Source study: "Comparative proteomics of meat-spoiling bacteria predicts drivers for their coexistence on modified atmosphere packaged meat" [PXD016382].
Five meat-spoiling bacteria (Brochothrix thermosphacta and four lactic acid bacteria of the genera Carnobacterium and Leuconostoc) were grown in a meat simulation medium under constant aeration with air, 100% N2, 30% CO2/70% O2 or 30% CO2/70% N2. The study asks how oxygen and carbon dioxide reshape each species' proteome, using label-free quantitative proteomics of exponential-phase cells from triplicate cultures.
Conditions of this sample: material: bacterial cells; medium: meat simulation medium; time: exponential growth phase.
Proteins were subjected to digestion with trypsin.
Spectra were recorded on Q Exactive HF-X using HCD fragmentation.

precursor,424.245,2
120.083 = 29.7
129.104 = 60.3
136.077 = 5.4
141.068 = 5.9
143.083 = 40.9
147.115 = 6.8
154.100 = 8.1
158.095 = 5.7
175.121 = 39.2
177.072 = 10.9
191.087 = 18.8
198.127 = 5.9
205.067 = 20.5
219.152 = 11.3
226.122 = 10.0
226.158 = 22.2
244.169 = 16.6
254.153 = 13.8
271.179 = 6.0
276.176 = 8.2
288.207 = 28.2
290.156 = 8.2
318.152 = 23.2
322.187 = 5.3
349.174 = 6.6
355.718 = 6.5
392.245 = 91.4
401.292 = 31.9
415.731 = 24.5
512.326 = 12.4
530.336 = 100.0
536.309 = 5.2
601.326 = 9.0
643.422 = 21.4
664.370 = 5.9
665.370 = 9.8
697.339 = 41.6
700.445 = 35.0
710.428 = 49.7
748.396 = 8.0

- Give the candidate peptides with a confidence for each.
  M[Oxidation]GIEILR (confidence 99%)

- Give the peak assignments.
  141.068 b2-CH4SO
158.095 y1-NH3
175.121 y1
177.072 a2
205.067 b2
254.153 b3-CH4SO
271.179 y2-NH3
288.207 y2
290.156 a3
318.152 b3
392.245 precursor-CH4SO(2+)
401.292 y3
415.731 precursor-NH3(2+)
512.326 y4-H2O
530.336 y4
643.422 y5
700.445 y6

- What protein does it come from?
  Isoleucine--tRNA ligase (ileS, A0AB35FYW9, Leuconostoc gelidum), residues 615 to 621; the same sequence is also encoded elsewhere (other genes: 1).

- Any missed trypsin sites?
  No.